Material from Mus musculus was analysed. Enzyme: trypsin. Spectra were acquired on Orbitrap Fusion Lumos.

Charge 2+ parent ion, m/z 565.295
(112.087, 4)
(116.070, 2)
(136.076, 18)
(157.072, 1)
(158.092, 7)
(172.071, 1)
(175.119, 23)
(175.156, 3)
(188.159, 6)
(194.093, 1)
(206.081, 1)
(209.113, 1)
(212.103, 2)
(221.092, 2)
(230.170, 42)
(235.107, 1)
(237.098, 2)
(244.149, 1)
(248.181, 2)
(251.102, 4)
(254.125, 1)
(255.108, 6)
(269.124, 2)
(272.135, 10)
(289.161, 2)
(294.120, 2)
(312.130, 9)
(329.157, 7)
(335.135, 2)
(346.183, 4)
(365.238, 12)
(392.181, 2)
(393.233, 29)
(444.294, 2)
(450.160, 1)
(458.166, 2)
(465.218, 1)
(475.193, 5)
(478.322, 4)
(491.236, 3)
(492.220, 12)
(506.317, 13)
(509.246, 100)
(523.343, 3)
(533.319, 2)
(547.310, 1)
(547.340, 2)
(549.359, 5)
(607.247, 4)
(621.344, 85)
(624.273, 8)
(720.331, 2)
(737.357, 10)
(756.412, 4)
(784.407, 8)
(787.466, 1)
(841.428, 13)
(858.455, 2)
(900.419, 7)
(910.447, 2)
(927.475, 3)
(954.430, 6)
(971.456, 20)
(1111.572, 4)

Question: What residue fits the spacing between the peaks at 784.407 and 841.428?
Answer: The gap is 57.021, which matches glycine (G), residue mass 57.021.

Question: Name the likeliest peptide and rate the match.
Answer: (tmt)-YIDYGNR, probability 99%

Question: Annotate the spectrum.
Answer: 112.087 [Imm-R-NH3], 136.076 [Imm-Y], 158.092 [y1-NH3], 172.071 [internal GN], 175.119 [y1], 221.092 [internal YG], 230.170 [whole tag], 272.135 [y2-NH3], 289.161 [y2], 329.157 [y3-NH3], 335.135 [internal YGN], 346.183 [y3], 365.238 [a1], 392.181 [internal IDY], 393.233 [b1], 450.160 [internal DYGN], 478.322 [a2], 491.236 [y4-H2O], 492.220 [y4-NH3], 506.317 [b2], 509.246 [y4], 607.247 [y5-NH3], 621.344 [b3], 624.273 [y5], 720.331 [y6-NH3], 737.357 [y6], 756.412 [a4], 784.407 [b4], 841.428 [b5]

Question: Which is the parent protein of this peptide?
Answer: Staphylococcal nuclease domain-containing protein 1 (Snd1, Q78PY7), residues 763 to 769.

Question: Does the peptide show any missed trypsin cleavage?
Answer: Count: 0.

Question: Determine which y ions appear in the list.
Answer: y1, y2, y3, y4, y5 and y6.